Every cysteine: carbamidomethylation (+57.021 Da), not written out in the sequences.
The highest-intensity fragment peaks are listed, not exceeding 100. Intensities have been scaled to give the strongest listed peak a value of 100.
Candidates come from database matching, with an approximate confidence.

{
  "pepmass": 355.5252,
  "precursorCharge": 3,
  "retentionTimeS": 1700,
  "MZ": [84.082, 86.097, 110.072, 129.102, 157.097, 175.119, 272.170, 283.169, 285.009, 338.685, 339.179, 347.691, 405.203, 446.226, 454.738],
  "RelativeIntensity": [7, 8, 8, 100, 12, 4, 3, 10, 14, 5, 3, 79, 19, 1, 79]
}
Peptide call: GVVDERHPR (prob. 99%)
Modified residues: none
Elemental formula: C44H73N17O14
Monoisotopic mass: 1063.5523 Da
Precursor error: +1.4 ppm
Intensity explained: 92%
Cleavages seen: 6 of 8
Protein match: Acetolactate synthase (PP_1157, Q877U6)
Order not fixed by the main ion series: G1-V2, R6-H7
Identified fragments:
175.119: y1
272.170: y2
283.169: y4(2+)
347.691: y5(2+)
405.203: y6(2+)
454.738: y7(2+)
157.097: b2
338.685: y5-H2O(2+)
339.179: y5-NH3(2+)
446.226: y7-NH3(2+)
129.102: a2
110.072: immonium H

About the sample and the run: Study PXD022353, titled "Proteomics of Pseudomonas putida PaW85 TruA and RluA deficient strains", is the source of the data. Source species: Pseudomonas putida KT2440. Sample conditions: strain: PaW85 (KT2440 isogenic); material: whole cells; genotype: wild type; medium: M9 glucose + casamino acids; time: mid-log phase. Proteolytic enzyme: trypsin. For these measurements the instrument was LTQ Orbitrap XL.